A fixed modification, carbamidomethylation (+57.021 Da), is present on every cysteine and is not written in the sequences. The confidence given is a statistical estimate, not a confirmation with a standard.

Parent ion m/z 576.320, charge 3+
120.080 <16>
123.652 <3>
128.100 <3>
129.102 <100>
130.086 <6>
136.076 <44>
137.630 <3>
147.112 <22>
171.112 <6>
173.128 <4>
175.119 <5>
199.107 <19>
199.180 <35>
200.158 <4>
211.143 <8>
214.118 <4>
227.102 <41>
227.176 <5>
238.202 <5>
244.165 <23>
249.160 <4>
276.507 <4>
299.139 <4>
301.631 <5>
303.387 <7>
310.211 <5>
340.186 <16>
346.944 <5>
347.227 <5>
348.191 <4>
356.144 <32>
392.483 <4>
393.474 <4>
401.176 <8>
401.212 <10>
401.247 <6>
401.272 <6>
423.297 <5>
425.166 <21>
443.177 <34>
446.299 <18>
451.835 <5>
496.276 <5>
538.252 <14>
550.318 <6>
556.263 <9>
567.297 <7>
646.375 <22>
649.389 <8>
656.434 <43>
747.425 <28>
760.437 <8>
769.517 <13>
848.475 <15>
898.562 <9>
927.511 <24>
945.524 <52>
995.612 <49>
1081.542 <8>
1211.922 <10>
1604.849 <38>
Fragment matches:
- y1, 147.11
- y4, 446.30
- y6, 646.38
- y7, 747.43
- y8, 848.48
- y9, 945.52
- b2, 227.18
- y1-H2O, 129.10
- y1-NH3, 130.09
- y9-H2O, 927.51
- a2, 199.18
- LPE internal, 340.19
- PEE internal, 356.14
- PEES internal, 443.18
- PEESI internal, 556.26
Proposed peptide: LLPEESIPTTAESLVK
How sure: 0.90
Elemental formula: C77H131N17O27
Calculated monoisotopic mass: 1725.9400 Da
Explained intensity: 45%
Measured neutral mass: 1725.938 Da
Residues the ladder does not order: P3-I7, A11-E12, S13-V15

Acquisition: Species sampled: Schistosoma mansoni. Sample details: material: esophageal fragment of adult worm; time: adult, 45 days after mouse infection. Protease for the digest: trypsin. What were the spectra measured on? Q Exactive HF.